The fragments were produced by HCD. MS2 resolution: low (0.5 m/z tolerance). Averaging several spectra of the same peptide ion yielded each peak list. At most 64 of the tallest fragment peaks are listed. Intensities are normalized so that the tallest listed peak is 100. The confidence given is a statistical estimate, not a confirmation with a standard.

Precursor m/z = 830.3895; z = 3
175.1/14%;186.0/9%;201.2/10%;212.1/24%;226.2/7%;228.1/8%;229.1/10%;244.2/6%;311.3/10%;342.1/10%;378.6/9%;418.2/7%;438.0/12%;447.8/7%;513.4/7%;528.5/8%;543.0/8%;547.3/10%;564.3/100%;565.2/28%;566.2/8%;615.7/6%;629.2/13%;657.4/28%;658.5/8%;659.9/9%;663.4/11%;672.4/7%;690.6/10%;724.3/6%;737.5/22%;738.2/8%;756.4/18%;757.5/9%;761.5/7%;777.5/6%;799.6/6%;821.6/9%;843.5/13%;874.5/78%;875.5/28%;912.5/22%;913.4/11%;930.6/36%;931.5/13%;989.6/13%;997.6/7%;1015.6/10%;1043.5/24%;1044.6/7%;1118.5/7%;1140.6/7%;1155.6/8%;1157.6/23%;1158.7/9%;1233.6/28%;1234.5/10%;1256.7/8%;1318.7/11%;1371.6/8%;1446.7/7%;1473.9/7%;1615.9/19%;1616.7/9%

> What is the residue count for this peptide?
22 residues in total.

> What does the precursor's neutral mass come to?
The m/z less the proton mass (1.00728), all multiplied by 3, is 2488.147 Da.

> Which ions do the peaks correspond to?
y1 (175.1); y4 (564.3); y5 (663.4); y6 (777.5); y7 (874.5); y7++ (438.0); y8 (989.6); y9 (1118.5); y10 (1233.6); y12 (1446.7); y12++ (724.3); b6 (657.4); b7 (756.4); b7++ (378.6); b8 (843.5); b9 (930.6); b10 (1043.5); b11 (1157.6); b12 (1256.7); b12++ (629.2); b13 (1371.6); b15 (1615.9); y4-NH3 (547.3); b9-H2O (912.5); b11-NH3 (1140.6); b15-H2O++ (799.6); a10 (1015.6); y4 13C (565.2); b6 13C (658.5); b7 13C (757.5); y7 13C (875.5); b9 13C (931.5); b10 13C (1044.6); b11 13C (1158.7); y10 13C (1234.5); b15 13C (1616.7)

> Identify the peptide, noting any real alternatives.
RGANEEVSSINVDEDPNVPYER (99%)

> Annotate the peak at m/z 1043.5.
That peak, m/z 1043.5, is b10: the first 10 residues (RGANEEVSSI), charge 1+.

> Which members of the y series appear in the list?
y1, y4, y5, y6, y7, y8, y9, y10 and y12.

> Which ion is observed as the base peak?
Assignment for m/z 564.3: y4, i.e. the last 4 residues (PYER), charge 1+.